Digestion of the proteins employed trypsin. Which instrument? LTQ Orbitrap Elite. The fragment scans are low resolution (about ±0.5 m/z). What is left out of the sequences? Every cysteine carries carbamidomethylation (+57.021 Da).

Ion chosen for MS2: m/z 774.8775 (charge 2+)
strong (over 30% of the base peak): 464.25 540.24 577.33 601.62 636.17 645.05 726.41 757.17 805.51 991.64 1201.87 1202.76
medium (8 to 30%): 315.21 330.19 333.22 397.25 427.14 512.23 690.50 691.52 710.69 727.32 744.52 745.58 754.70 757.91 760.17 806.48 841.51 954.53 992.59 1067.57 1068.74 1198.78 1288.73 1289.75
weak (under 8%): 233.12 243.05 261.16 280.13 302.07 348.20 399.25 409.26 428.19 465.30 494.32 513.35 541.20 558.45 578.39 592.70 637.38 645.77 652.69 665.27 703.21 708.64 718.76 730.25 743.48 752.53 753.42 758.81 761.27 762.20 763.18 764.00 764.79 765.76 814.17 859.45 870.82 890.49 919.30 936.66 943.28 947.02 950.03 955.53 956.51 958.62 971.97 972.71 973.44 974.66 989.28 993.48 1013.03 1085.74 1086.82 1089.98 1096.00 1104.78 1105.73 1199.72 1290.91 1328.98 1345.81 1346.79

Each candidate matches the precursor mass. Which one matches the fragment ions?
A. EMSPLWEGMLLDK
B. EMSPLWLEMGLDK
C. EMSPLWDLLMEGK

Option: C; peptide: EMSPLWDLLMEGK.

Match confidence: 99%
What each peak is:
  333.22 y3
  464.25 y4
  577.33 y5
  690.50 y6
  805.51 y7
  991.64 y8
  1104.78 y9
  1201.87 y10
  601.62 y10^2+
  1288.73 y11
  645.05 y11^2+
  710.69 y12^2+
  261.16 b2
  348.20 b3
  558.45 b5
  744.52 b6
  859.45 b7
  972.71 b8
  1085.74 b9
  1345.81 b11
  315.21 y3-H2O
  243.05 b2-H2O
  330.19 b3-H2O
  427.14 b4-H2O
  540.24 b5-H2O
  726.41 b6-H2O
  841.51 b7-H2O
  954.53 b8-H2O
  1067.57 b9-H2O
  1198.78 b10-H2O
  233.12 a2
  428.19 b4-H2O isotope
  465.30 y4 isotope
  541.20 b5-H2O isotope
  578.39 y5 isotope
  691.52 y6 isotope
  727.32 b6-H2O isotope
  745.58 b6 isotope
  806.48 y7 isotope
  955.53 b8-H2O isotope
  992.59 y8 isotope
  1068.74 b9-H2O isotope
  1105.73 y9 isotope
  1199.72 b10-H2O isotope
  1202.76 y10 isotope
  1289.75 y11 isotope
  1346.79 b11 isotope